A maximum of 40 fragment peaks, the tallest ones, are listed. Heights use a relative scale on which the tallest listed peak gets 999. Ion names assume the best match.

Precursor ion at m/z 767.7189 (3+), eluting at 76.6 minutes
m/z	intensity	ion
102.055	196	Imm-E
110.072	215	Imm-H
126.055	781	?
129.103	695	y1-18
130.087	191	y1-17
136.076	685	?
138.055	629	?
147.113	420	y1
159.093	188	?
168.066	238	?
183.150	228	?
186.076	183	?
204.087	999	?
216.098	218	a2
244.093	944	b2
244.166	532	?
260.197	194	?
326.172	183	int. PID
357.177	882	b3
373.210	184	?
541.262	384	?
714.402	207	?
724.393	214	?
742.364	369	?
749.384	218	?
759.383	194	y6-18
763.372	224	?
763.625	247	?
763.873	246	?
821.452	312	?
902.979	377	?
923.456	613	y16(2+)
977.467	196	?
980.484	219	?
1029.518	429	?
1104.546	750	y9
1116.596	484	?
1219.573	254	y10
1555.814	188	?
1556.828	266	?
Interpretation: NEIVPIDSTLDPETLQDHHK [0.90]
Molecular formula: C99H157N27O36; Intensity explained: 38%; Neutral mass: 2300.135 Da; Stretches of unproven order: N1-E2, P5-L10, P12-H19

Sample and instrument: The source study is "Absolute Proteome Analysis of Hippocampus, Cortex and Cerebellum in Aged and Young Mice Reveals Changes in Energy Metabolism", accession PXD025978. The sample analysed here came from Mus musculus. Sample details: strain: C57BL/10J; extract: SDS lysate, MED FASP LysC and trypsin digest. Proteolysis was carried out with trypsin. The instrument was Q Exactive HF, and the fragmentation method was HCD.